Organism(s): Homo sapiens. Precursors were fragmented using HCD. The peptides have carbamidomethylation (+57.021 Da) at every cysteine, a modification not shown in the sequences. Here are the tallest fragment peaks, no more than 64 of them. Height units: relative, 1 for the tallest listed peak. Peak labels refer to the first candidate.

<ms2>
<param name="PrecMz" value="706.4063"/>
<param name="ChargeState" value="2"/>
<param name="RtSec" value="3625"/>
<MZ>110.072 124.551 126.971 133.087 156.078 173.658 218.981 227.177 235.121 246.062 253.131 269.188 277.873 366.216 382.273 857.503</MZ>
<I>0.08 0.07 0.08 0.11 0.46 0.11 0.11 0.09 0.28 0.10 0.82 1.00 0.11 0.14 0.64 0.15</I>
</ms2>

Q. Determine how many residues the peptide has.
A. The peptide is 11 residues long.

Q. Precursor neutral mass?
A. Applying (m/z − 1.00728) × 2 yields 1410.798 Da.

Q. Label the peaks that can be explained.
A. 156.078 = y1 +H, 253.131 = y2 +P, 366.216 = y3 +L, 269.188 = b2 +(ac)-IL, 382.273 = b3 +L, 235.121 = y2-H2O, 227.177 = int. LL, 110.072 = H immonium

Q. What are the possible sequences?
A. (ac)-ILLLEQFFLPH
Reliability: 0.99

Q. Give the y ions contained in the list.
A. y1, y2 and y3.